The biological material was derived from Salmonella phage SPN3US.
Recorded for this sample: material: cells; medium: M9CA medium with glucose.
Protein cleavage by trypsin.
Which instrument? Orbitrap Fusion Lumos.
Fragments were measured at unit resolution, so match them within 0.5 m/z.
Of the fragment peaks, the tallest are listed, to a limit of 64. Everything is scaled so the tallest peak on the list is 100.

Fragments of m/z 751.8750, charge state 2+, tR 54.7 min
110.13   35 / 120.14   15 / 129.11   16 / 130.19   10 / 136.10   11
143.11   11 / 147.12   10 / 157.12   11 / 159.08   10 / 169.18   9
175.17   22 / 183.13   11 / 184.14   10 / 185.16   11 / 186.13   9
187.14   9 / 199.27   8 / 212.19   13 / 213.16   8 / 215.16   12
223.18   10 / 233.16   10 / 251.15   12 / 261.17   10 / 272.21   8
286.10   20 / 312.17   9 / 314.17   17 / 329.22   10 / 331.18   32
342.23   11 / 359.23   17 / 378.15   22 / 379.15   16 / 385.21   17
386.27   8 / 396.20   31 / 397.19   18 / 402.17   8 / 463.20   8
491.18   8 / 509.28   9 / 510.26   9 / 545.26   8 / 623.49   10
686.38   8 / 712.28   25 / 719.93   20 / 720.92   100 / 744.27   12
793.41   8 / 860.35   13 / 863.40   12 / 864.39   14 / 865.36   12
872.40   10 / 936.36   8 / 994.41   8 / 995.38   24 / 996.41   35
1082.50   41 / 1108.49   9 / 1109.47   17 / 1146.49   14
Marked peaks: 110.13 Imm-H | 396.20 b3+ | 378.15 b3-H2O+ | 175.17 y1+ | 286.10 y3-NH3+ | 385.21 y4-NH3+ | 863.40 y8+ | 215.16 y2-NH3+ | 157.12 y1-H2O+ | 136.10 Imm-Y | 509.28 b4+ | 994.41 y9+ | 402.17 y4+ | 491.18 b4-H2O+
Match: EEHLMALNYVAGR (99%)
PTMs: none
Monoisotopic mass: 1501.7347 Da
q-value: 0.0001